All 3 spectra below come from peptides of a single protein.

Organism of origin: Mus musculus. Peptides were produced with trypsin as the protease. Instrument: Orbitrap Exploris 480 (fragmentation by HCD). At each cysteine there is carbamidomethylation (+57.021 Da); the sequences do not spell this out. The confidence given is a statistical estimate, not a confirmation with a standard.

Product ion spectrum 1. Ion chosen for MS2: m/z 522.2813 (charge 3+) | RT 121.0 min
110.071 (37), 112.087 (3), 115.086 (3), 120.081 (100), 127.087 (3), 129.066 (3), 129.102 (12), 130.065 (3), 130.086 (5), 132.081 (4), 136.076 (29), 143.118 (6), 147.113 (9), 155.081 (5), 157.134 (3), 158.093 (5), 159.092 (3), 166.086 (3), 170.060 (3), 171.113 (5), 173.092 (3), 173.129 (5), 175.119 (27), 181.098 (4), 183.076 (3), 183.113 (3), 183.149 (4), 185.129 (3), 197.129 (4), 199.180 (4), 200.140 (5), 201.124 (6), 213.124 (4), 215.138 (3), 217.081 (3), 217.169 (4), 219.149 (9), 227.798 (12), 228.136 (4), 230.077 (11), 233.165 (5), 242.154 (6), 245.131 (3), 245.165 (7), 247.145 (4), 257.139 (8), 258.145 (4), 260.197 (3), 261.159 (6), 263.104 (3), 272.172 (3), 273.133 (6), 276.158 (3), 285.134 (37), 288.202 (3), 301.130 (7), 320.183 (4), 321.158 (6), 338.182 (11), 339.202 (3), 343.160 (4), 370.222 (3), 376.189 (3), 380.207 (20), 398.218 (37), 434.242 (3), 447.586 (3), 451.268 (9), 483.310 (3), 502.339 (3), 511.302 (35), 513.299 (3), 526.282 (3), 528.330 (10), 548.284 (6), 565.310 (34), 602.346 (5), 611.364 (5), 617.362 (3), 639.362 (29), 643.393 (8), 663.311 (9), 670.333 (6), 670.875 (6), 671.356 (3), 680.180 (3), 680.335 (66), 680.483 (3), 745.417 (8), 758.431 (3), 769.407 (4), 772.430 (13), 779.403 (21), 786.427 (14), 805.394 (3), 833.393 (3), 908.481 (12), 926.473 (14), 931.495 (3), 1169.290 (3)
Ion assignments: y(1) 175.119; y(2) 338.182; y(3) 451.268; y(4) 565.310; y(5) 680.335; y(6) 779.403; y(7) 926.473; b(2) 285.134; b(3) 398.218; b(4) 511.302; b(5) 639.362; b(5)^2 320.183; b(6) 786.427; y(1)-NH3 158.093; y(2)-NH3 321.158; y(3)-NH3 434.242; y(4)-NH3 548.284; y(5)-NH3 663.311; b(3)-H2O 380.207; b(6)-NH3 769.407; a(2) 257.139; a(3) 370.222; a(4) 483.310; a(5) 611.364; a(6) 758.431; internal-NL-CO 200.140; internal-FV-CO 219.149; internal-NL 228.136; internal-DN 230.077; internal-FI-CO 233.165; internal-FV 247.145; internal-FI 261.159; internal-DNL 343.160; immonium H 110.071; immonium R-NH3 112.087; immonium F 120.081; immonium Y 136.076
Candidate: HFIIQFVDNLYR
Confidence: 99%

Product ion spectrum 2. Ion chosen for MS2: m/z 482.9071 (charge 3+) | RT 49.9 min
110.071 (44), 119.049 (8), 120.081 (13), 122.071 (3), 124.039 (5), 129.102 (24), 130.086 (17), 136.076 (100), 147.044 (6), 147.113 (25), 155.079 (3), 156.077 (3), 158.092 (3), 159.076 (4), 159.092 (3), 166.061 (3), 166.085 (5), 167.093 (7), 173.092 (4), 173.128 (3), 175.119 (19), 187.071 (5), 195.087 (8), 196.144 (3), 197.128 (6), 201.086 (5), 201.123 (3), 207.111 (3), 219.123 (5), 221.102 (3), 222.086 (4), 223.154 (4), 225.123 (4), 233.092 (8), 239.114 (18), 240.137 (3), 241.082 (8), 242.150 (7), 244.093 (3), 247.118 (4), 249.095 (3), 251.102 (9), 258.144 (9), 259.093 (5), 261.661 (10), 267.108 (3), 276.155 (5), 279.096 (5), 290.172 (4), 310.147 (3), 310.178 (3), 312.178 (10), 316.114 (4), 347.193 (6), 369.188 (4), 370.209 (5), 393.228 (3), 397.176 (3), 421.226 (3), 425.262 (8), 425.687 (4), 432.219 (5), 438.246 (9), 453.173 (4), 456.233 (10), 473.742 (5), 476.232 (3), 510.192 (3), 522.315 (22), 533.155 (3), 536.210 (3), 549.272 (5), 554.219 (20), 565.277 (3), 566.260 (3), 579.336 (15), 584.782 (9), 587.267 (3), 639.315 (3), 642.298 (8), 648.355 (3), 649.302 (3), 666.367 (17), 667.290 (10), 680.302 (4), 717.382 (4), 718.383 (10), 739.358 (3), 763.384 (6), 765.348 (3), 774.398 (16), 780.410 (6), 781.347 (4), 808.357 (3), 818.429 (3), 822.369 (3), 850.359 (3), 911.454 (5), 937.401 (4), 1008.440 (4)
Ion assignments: y(1) 175.119; y(2) 312.178; y(3) 425.262; y(4) 522.315; y(4)^2 261.661; y(5) 579.336; y(5)^2 290.172; y(6) 666.367; y(7) 780.410; b(2) 239.114; b(3) 310.147; b(5) 554.219; b(7) 781.347; y(1)-NH3 158.092; y(6)-H2O 648.355; y(7)-NH3 763.384; y(8)-H2O^2 438.246; b(2)-H2O 221.102; b(5)-H2O 536.210; b(8)-H2O^2 425.687; internal-AED 316.114; internal-HAED 453.173; immonium H 110.071
Candidate: THAEDLNSGPLHR
Confidence: 99%
Apparently also in the isolation window: YDAGEHGLQEAEK (3+), giving y(1) 147.113; y(2) 276.155; b(2) 279.096; y(3) 347.193; y(4) 476.232; y(7) 774.398; y(8) 911.454

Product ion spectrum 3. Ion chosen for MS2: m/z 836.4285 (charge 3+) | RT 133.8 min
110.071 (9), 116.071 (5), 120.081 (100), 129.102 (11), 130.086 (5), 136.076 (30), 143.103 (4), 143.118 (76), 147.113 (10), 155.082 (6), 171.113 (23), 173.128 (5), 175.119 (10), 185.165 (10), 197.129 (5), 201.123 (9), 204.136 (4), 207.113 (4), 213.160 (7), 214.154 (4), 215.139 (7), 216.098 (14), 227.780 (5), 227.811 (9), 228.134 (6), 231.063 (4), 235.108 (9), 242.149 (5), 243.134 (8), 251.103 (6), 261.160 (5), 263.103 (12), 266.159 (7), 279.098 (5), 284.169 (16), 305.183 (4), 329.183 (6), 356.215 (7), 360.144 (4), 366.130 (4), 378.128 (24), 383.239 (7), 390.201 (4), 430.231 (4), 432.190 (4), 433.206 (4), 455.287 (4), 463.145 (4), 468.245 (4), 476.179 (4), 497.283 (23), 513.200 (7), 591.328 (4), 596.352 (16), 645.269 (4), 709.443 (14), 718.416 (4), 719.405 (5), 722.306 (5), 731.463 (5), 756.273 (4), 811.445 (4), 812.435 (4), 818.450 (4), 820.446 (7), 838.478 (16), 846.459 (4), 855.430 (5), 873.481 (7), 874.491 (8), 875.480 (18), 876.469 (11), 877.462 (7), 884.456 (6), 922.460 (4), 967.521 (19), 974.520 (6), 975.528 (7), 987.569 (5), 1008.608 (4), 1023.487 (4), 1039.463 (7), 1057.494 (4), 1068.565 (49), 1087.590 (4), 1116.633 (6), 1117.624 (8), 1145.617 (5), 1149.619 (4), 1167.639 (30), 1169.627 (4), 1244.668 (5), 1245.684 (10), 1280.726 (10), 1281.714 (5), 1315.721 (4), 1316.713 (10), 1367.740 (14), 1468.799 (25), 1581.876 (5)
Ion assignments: y(1) 147.113; y(2) 284.169; y(3) 383.239; y(4) 497.283; y(5) 596.352; y(6) 709.443; y(7) 838.478; y(8) 967.521; y(9) 1068.565; y(10) 1167.639; y(11) 1280.726; y(12) 1367.740; y(13) 1468.799; y(14) 1581.876; b(2) 171.113; b(4) 433.206; b(9) 1039.463; y(1)-H2O 129.102; y(1)-NH3 130.086; y(2)-H2O 266.159; y(10)-H2O 1149.619; y(15)-H2O^2 846.459; a(2) 143.118; internal-SL-CO 173.128; internal-LV-CO 185.165; internal-IT-H2O 197.129; internal-SL 201.123; internal-LV 213.160; internal-QI-CO 214.154; internal-IT 215.139; internal-SQ 216.098; internal-FD-CO 235.108; internal-QI 242.149; internal-EI 243.134; internal-YS 251.103; internal-IF 261.160; internal-FD 263.103; internal-DY 279.098; internal-SQI 329.183; internal-DYS 366.130; internal-FDD 378.128; internal-SQIT 430.231; immonium H 110.071; immonium F 120.081; immonium Y 136.076
Candidate: GIFDDYSQITSLVTEEIVNVHK
Confidence: 99%

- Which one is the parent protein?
  Tyrosine-protein kinase Fer (Fer, P70451).

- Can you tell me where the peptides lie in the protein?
  THAEDLNSGPLHR (87-99), GIFDDYSQITSLVTEEIVNVHK (224-245), HFIIQFVDNLYR (505-516).

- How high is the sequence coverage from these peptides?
  They cover 47 of 823 residues (6%).